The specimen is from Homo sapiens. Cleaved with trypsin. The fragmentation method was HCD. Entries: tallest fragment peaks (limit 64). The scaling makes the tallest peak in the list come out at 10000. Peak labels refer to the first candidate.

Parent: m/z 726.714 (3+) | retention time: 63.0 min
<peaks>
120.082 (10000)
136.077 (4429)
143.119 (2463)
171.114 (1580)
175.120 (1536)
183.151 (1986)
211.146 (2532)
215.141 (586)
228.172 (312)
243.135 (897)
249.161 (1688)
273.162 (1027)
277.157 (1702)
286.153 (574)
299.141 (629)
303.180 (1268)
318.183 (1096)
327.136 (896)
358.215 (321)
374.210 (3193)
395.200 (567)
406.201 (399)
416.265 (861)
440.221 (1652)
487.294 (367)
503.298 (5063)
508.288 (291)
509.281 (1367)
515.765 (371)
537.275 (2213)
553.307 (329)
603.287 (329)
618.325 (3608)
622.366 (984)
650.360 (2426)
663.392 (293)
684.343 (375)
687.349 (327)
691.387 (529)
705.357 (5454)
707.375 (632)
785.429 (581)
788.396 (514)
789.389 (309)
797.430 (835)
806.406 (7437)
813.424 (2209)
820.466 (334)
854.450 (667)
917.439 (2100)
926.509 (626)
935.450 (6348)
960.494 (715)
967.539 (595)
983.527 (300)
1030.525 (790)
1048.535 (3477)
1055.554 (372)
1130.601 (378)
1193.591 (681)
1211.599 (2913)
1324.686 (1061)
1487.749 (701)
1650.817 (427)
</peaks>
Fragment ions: {"F immonium": 120.08, "Y immonium": 136.08, "a2": 143.12, "b2": 171.11, "y1": 175.12, "internal-PL-CO": 183.15, "internal-PL": 211.15, "internal-LE-CO": 215.14, "internal-LE": 243.14, "internal-LY-CO": 249.16, "internal-LY": 277.16, "y2-NH3": 286.15, "internal-YY-CO": 299.14, "y2": 303.18, "b3": 318.18, "internal-YY": 327.14, "internal-LFP": 358.22, "internal-PLY": 374.21, "internal-YLE": 406.20, "y3": 416.27, "internal-LYY": 440.22, "y4": 503.30, "y9-H2O²⁺": 515.77, "internal-PLYY": 537.28, "internal-LYYL": 553.31, "internal-YYLY": 603.29, "y5": 618.33, "internal-PLYYL": 650.36, "a6": 663.39, "y6-H2O": 687.35, "b6": 691.39, "y6": 705.36, "y7-H2O": 788.40, "y7": 806.41, "internal-PLYYLY": 813.42, "b7": 854.45, "y8-H2O": 917.44, "y8": 935.45, "b8": 967.54, "y9-H2O": 1030.53, "y9": 1048.54, "b9": 1130.60, "y10-H2O": 1193.59, "y10": 1211.60, "y11": 1324.69, "y12": 1487.75, "y13": 1650.82}
Possible sequences: {"GLFPLYYLYLETSDSLQR": "99%"}
Chemical formula: C103H152N22O30 | Calculated mass: 2177.1045 Da | Share of listed intensity explained: 90% | Source protein: Tubby-related protein 2 (TULP2, O00295) | Position in protein: 300-317 | Order not fixed by the main ion series: G1-L2, P4-L5